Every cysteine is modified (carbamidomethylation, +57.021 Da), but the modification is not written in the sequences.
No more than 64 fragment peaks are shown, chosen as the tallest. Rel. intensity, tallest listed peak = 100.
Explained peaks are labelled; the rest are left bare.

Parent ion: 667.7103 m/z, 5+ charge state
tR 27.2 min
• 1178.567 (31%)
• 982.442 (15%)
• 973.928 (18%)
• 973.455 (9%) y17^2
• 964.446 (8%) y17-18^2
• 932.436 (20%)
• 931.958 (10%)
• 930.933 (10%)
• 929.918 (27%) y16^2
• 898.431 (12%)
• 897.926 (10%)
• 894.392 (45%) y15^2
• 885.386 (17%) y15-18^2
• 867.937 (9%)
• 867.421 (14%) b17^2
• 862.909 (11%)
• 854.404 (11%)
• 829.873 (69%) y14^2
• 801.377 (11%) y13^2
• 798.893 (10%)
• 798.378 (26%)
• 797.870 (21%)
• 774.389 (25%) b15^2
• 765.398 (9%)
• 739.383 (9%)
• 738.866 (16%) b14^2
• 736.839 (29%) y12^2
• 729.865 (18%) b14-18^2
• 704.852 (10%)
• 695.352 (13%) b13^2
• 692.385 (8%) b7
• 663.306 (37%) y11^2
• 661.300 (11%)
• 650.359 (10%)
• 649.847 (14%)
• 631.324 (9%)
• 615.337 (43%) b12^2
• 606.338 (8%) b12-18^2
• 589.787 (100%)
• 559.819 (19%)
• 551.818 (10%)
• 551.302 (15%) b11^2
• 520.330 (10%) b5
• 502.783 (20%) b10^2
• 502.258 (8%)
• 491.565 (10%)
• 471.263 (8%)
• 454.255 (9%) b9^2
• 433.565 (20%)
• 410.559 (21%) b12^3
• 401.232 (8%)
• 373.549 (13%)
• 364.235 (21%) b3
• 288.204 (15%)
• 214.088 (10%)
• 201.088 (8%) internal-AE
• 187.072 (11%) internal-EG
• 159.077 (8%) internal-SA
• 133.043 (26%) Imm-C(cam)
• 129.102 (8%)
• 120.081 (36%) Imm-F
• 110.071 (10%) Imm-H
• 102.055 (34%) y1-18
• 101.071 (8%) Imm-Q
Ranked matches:
* LLHGVGDKSPPQCSAEGEFMPVQCKFVN(deam)TT: 35%
* LLHGVGDKSPPQCSAEGEFMPVQ(deam)CKFVNTT: 35%
* LLHGVGDKSPPQCSAEGEFMPVQCKFVNTT at M+1: 20%
Protein match: Thyroglobulin (TG, P01266)
Organism: Homo sapiens
Precursor neutral mass: 3333.515 Da

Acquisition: Derived from Homo sapiens. Fragmentation | HCD.